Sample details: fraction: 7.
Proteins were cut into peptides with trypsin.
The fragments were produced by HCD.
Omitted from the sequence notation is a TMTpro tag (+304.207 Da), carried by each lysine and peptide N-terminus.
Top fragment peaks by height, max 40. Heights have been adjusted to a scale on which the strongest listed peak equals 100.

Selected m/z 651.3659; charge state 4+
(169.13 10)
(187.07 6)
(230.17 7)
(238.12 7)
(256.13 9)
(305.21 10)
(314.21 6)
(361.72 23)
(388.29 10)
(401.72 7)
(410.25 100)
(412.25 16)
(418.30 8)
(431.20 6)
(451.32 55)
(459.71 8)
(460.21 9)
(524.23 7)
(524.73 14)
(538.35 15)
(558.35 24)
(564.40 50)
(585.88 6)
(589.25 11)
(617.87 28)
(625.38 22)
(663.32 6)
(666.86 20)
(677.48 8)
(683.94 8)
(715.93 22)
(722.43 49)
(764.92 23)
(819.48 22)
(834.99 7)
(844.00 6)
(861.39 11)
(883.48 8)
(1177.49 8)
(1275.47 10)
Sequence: LAS(+79.97)PM(+15.99)KPVPGTPPSSK (highly likely, 95%)
Modifications: phosphorylation on S3 and oxidation on M5
Monoisotopic mass: 2601.4423 Da
Error: -3.0 ppm
Matched intensity: 65%
Cleavages seen: 8 of 15
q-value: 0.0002
Observed mass: 2601.434 Da
Peak labels: 238.12 -> int(PGT-H2O); 256.13 -> int(PGT); 305.21 -> cleaved tag; 361.72 -> y4^2; 410.25 -> y5^2; 418.30 -> b1; 451.32 -> y1; 538.35 -> y2; 558.35 -> b3-H3PO4; 617.87 -> b6-H3PO4^2; 625.38 -> y3; 666.86 -> b6^2; 715.93 -> b8-H3PO4^2; 722.43 -> y4; 764.92 -> b8^2; 819.48 -> y5; 883.48 -> b11-H2O^2